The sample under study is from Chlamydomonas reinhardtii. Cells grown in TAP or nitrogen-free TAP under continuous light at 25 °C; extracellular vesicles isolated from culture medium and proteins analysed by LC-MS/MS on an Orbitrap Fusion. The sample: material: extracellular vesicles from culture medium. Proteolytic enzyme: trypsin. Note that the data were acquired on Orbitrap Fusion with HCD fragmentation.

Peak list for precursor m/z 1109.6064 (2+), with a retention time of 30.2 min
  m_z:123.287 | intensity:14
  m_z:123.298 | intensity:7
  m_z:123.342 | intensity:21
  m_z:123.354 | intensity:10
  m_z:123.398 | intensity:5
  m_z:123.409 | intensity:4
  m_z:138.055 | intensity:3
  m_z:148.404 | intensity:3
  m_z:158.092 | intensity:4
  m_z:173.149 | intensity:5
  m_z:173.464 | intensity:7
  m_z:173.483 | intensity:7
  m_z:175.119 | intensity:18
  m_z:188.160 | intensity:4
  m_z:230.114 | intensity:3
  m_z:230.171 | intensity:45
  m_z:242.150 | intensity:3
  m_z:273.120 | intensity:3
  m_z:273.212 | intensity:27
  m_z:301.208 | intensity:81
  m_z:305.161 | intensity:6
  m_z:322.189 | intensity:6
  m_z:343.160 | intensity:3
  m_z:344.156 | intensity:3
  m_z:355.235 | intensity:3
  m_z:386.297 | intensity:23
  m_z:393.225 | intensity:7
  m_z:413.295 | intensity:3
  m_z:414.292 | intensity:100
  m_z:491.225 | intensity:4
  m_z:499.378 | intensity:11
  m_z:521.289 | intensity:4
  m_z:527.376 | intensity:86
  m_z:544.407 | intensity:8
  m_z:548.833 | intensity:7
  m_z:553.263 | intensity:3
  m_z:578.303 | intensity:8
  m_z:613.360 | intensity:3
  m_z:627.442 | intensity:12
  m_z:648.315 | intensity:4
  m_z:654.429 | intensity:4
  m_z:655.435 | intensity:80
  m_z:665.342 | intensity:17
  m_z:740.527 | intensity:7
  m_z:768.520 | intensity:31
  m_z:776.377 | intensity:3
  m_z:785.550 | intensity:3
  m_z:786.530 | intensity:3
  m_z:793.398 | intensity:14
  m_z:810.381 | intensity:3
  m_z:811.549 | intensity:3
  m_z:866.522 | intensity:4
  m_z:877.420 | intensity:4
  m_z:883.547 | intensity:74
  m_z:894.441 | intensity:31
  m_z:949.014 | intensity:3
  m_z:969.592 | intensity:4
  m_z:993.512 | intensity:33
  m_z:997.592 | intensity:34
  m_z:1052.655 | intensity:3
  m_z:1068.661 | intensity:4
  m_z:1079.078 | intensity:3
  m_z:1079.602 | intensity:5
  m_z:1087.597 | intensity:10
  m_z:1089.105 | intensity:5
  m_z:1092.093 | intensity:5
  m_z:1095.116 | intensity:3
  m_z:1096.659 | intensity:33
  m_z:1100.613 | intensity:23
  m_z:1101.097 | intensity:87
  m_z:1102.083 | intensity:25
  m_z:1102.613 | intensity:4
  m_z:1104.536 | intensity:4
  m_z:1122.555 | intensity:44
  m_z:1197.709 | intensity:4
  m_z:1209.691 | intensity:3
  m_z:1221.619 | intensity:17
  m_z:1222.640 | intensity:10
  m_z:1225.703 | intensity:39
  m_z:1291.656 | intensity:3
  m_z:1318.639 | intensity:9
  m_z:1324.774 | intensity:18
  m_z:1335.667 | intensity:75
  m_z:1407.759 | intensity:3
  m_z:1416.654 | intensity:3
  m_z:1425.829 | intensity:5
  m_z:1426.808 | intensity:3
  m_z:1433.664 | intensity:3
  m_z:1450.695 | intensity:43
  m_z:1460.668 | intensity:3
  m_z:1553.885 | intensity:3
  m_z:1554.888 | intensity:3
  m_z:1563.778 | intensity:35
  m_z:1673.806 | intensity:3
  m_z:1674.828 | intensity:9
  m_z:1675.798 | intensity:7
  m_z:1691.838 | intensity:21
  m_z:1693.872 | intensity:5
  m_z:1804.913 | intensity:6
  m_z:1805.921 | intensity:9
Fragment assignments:
175.119  y1+
322.189  y2+
393.225  y3+
521.289  y4+
578.303  y5+
665.342  y6+
793.398  y7+
894.441  y8+
993.512  y9+
1122.555  y10+
1221.619  y11+
1335.667  y12+
1450.695  y13+
1563.778  y14+
1691.838  y15+
1804.913  y16+
301.208  b1+
414.292  b2+
527.376  b3+
655.435  b4+
768.520  b5+
883.547  b6+
997.592  b7+
1096.659  b8+
1225.703  b9+
1324.774  b10+
1425.829  b11+
1553.885  b12+
158.092  y1-NH3+
305.161  y2-NH3+
648.315  y6-NH3+
776.377  y7-NH3+
877.420  y8-NH3+
1104.536  y10-H2O+
553.263  y10-NH3++
1318.639  y12-NH3+
1433.664  y13-NH3+
866.522  b6-NH3+
273.212  a1+
386.297  a2+
499.378  a3+
627.442  a4+
740.527  a5+
969.592  a7+
1068.661  a8+
1197.709  a9+
1101.097  p-NH3++
230.114  internal TQ
242.150  internal LQ
273.120  internal QSG
343.160  internal LDN
344.156  internal SGQA
355.235  internal LLQ
230.171  tag ion
1554.888  b12+ iso1
1805.921  y16+ iso1
Top candidate: (+229.16)-ALLQLDNVEVTQSGQAFR
Probability: 99%
Other contenders: n/a
Modified residues: a TMT 6/10/11-plex tag on the N-terminus | Calculated mass: 2217.1956 Da | Precursor error: +1.2 ppm | Backbone bonds with an ion: 17 of 17 | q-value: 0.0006 | From protein: Fibrocystin-L (CHLRE_07g340450v5, A0A2K3DKH4) | Taxon: Chlamydomonas reinhardtii | Measured neutral mass: 2217.198 Da | Order not fixed by the main ion series: none